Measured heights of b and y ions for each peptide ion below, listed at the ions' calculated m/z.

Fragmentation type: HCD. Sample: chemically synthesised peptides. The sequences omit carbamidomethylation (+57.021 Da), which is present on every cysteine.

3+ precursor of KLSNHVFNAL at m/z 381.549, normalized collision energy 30
	(132.102, 10000) <y1+>
	(203.139, 1296) <y2+>
	(242.186, 531) <b2+>
	(290.664, 3572) <b5++>
	(317.182, 621) <y3+>
	(340.198, 5972) <b6++>
	(413.732, 4609) <b7++>
	(443.261, 409) <b4+>
	(470.754, 8101) <b8++>
	(506.272, 2335) <b9++>
	(580.320, 5806) <b5+>
	(679.389, 2844) <b6+>
	(826.457, 818) <b7+>
	(940.500, 315) <b8+>

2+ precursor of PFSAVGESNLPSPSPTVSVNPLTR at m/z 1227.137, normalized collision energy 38
	(175.119, 1399) <y1+>
	(245.128, 3330) <b2+>
	(276.167, 614) <y2+>
	(332.160, 5088) <b3+>
	(389.251, 166) <y3+>
	(403.198, 5615) <b4+>
	(486.303, 3662) <y4+>
	(502.266, 1765) <b5+>
	(559.287, 371) <b6+>
	(600.346, 1614) <y5+>
	(688.330, 745) <b7+>
	(699.415, 578) <y6+>
	(726.396, 79) <y14++>
	(775.362, 358) <b8+>
	(786.447, 1943) <y7+>
	(885.515, 608) <y8+>
	(889.405, 549) <b9+>
	(986.563, 248) <y9+>
	(1002.489, 440) <b10+>
	(1083.616, 1801) <y10+>
	(1170.648, 493) <y11+>
	(1267.700, 2505) <y12+>
	(1354.733, 777) <y13+>
	(1451.785, 10000) <y14+>
	(1564.869, 854) <y15+>
	(1678.912, 499) <y16+>
	(1765.944, 552) <y17+>
	(1894.987, 144) <y18+>
	(1952.008, 471) <y19+>

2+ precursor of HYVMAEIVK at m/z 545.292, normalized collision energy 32
	(147.113, 10000) <y1+>
	(246.181, 4617) <y2+>
	(301.130, 5190) <b2+>
	(359.265, 1345) <y3+>
	(602.276, 2551) <b5+>
	(690.385, 1381) <y6+>
	(731.318, 6855) <b6+>
	(789.454, 2559) <y7+>
	(844.402, 2581) <b7+>
	(952.517, 1837) <y8+>

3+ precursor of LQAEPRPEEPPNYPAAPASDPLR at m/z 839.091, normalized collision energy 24
	(175.119, 145) <y1+>
	(242.150, 2734) <b2+>
	(313.187, 857) <b3+>
	(378.206, 1610) <y7++>
	(385.256, 1801) <y3+>
	(413.725, 605) <y8++>
	(442.230, 1234) <b4+>
	(497.769, 7319) <y10++>
	(500.283, 141) <y4+>
	(525.764, 210) <b9++>
	(539.282, 31) <b5+>
	(574.291, 718) <b10++>
	(579.301, 1477) <y11++>
	(587.315, 315) <y5+>
	(622.817, 337) <b11++>
	(658.352, 318) <y6+>
	(679.839, 3108) <b12++>
	(684.849, 249) <y13++>
	(695.383, 354) <b6+>
	(733.375, 4104) <y14++>
	(755.405, 8667) <y7+>
	(761.370, 6226) <b13++>
	(797.897, 42) <y15++>
	(809.897, 676) <b14++>
	(826.442, 1648) <y8+>
	(845.415, 1013) <b15++>
	(880.934, 2123) <b16++>
	(897.479, 1670) <y9+>
	(910.944, 99) <y17++>
	(921.479, 314) <b8+>
	(929.460, 37) <b17++>
	(964.979, 45) <b18++>
	(988.995, 38) <y18++>
	(994.532, 10000) <y10+>
	(1037.521, 1924) <y19++>
	(1050.521, 3330) <b9+>
	(1066.008, 31) <b20++>
	(1102.043, 339) <y20++>
	(1137.561, 2338) <y21++>
	(1147.574, 262) <b10+>
	(1157.595, 486) <y11+>
	(1271.638, 181) <y12+>
	(1358.670, 1123) <b12+>
	(1368.691, 250) <y13+>
	(1465.743, 43) <y14+>
	(1521.733, 2419) <b13+>
	(1689.823, 116) <b15+>
	(1760.860, 165) <b16+>

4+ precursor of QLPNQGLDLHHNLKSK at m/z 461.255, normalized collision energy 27
	(147.113, 2085) <y1+>
	(159.113, 233) <y4+++>
	(197.127, 4629) <y5+++>
	(234.145, 1722) <y2+>
	(242.150, 1650) <b2+>
	(326.194, 1385) <y8+++>
	(339.203, 579) <b3+>
	(362.240, 526) <y3+>
	(363.716, 1221) <y6++>
	(364.537, 478) <y9+++>
	(402.231, 352) <y10+++>
	(421.239, 684) <y11+++>
	(432.246, 2169) <y7++>
	(453.246, 1266) <b4+>
	(463.925, 305) <y12+++>
	(475.324, 481) <y4+>
	(488.788, 3484) <y8++>
	(501.939, 526) <y13+++>
	(534.290, 10000) <y14+++>
	(546.301, 8018) <y9++>
	(558.793, 260) <b10++>
	(565.969, 215) <b15+++>
	(589.367, 756) <y5+>
	(602.844, 3455) <y10++>
	(627.323, 301) <b11++>
	(631.354, 8804) <y11++>
	(638.326, 771) <b6+>
	(726.426, 1465) <y6+>
	(752.405, 1304) <y13++>